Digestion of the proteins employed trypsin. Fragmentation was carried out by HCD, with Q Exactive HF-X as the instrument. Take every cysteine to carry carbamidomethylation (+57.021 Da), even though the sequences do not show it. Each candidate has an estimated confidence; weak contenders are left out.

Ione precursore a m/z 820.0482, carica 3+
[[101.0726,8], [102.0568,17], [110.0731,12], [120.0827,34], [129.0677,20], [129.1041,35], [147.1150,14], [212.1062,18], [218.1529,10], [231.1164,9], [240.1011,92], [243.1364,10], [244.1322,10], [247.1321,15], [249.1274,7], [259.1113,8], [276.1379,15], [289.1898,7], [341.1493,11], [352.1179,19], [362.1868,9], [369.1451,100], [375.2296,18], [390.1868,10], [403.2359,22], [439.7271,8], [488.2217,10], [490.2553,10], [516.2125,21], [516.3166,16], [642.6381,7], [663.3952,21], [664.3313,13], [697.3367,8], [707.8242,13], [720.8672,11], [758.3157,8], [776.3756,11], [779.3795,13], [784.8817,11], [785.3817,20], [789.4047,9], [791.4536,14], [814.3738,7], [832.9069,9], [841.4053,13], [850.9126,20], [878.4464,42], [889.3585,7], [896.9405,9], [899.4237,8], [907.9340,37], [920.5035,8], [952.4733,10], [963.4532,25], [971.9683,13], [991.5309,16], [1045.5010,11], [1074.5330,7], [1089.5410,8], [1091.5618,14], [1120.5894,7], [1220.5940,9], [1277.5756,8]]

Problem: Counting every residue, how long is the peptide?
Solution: The peptide has 20 residues.

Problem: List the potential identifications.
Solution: [Gln->pyro-Glu]-QQEFQNMELTHHYGEIDKLD (99%)

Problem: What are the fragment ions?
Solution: 247.1321 -> y2+, 375.2296 -> y3+, 490.2553 -> y4+, 789.4047 -> y7+, 952.4733 -> y8+, 1089.5410 -> y9+, 664.3313 -> y11++, 720.8672 -> y12++, 785.3817 -> y13++, 850.9126 -> y14++, 907.9340 -> y15++, 971.9683 -> y16++, 1045.5010 -> y17++, 697.3367 -> y17+++, 240.1011 -> b2+, 369.1451 -> b3+, 516.2125 -> b4+, 758.3157 -> b6+, 889.3585 -> b7+, 776.3756 -> y13-H2O++, 899.4237 -> y15-NH3++, 963.4532 -> y16-NH3++, 352.1179 -> b3-NH3+, 212.1062 -> a2+, 341.1493 -> a3+, 488.2217 -> a4+, 814.3738 -> p-NH3+++, 243.1364 -> int EL, 244.1322 -> int DK, 276.1379 -> int FQ, 101.0726 -> Q immonium, 102.0568 -> E immonium, 110.0731 -> H immonium, 120.0827 -> F immonium